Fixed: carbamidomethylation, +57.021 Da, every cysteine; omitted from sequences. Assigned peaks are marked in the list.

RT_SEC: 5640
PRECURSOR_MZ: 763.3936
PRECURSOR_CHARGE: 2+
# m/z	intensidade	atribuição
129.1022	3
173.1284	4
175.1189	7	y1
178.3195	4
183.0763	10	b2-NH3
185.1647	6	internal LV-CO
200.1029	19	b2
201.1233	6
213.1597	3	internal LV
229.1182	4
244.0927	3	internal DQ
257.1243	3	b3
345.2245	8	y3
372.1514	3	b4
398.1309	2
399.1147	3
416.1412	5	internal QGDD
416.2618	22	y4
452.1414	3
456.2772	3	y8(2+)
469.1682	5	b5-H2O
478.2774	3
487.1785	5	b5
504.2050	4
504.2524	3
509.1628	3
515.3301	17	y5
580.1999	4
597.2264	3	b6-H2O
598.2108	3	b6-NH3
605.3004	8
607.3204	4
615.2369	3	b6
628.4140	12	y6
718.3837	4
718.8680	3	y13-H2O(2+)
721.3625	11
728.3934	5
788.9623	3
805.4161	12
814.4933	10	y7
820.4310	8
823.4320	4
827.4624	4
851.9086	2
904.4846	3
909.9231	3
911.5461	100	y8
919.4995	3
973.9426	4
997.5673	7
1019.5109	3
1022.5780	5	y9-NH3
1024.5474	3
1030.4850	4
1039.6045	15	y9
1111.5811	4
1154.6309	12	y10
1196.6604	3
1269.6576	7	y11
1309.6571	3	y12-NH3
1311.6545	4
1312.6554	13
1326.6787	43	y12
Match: AQGDDQPWLVAGIR (99%)
Precursor error: +2.7 ppm
Intensity explained: 68%
Precursor neutral mass: 1524.773 Da
Order taken from the database: A1-Q2, G12-I13

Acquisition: Conditions of this sample: organism: Homo sapiens; method: Orbitrap Fusion Lumos, trypsin digest, EThcD. Digest: trypsin. Fragmentation technique: HCD.